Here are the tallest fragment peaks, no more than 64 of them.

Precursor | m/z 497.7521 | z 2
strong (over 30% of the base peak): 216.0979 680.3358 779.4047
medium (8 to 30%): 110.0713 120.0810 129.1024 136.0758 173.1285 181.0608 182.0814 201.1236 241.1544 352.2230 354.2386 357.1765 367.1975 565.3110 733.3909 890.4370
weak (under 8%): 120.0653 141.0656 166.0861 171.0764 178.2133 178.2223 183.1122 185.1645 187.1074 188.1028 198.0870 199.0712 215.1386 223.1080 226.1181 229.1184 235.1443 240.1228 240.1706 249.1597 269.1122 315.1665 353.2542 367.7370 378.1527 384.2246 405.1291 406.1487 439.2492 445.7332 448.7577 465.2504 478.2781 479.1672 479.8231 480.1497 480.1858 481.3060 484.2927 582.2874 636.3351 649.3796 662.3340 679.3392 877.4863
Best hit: SQVDSVRGF
Conf.: high
Elemental formula: C42H67N13O15
Calculated mass: 993.4880 Da
Error: +1.7 ppm
Intensity explained: 46%
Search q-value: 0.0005
From protein: Src substrate cortactin (CTTN, Q14247)
Protein's organism: Homo sapiens
What each peak is:
  120.0810 Imm-F
  166.0861 y1
  187.1074 internal SV
  188.1028 a2
  198.0870 b2-H2O
  199.0712 b2-NH3
  216.0979 b2
  223.1080 y2
  315.1665 b3
  478.2781 y4
  565.3110 y5
  680.3358 y6
  779.4047 y7
  890.4370 y8-NH3

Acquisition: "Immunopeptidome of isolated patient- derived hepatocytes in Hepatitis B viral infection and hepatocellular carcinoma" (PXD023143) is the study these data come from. The sample is from Homo sapiens. Protease digestion: not performed. The mass spectrometer used was Orbitrap Fusion Lumos, with HCD as the fragmentation method.